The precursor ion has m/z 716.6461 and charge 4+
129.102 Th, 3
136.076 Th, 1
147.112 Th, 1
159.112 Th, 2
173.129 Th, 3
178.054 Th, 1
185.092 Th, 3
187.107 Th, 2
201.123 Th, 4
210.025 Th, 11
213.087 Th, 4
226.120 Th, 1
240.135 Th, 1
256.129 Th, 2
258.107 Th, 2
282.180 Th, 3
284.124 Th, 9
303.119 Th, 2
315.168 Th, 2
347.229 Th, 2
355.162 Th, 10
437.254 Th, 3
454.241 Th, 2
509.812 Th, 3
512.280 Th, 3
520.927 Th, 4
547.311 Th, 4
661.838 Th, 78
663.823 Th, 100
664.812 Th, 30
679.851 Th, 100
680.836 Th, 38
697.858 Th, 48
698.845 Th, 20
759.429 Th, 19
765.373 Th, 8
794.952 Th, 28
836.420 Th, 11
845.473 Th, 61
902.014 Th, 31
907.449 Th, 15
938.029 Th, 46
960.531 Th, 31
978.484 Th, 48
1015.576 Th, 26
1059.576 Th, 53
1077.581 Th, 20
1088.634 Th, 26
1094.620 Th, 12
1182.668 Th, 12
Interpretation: LSVSSTTASGVALTATTVQKADKVEASLK
P(correct): 90%
Monoisotopic mass: 2862.5550 Da; Precursor error: +0.1 ppm; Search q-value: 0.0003; Species: Chlamydomonas reinhardtii; Stretches of unproven order: L1-S2, V3-T7, A8-S9, G10-A12, T16-Q19, A21-V24, E25-A26, S27-L28
Interpreted peaks:
| m/z | ion |
|---|---|
| 129.10 | y1-H2O |
| 147.11 | y1 |
| 173.13 | a2 |
| 201.12 | b2 |
| 282.18 | b3-H2O |
| 315.17 | internal-KAD |
| 347.23 | y3 |
| 547.31 | y5 |
| 759.43 | y14^2 |
| 794.95 | y15^2 |
| 845.47 | y16^2 |
| 902.01 | y17^2 |
| 960.53 | y9 |
| 1015.58 | y20^2 |
| 1088.63 | y10 |
| 1094.62 | y22^2 |

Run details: Species: Chlamydomonas reinhardtii. Sample details: material: isolated lipid droplets; treatment: nitrogen starvation; genotype: wild type. Proteins were cut into peptides with trypsin. Analysis was carried out on Q Exactive HF.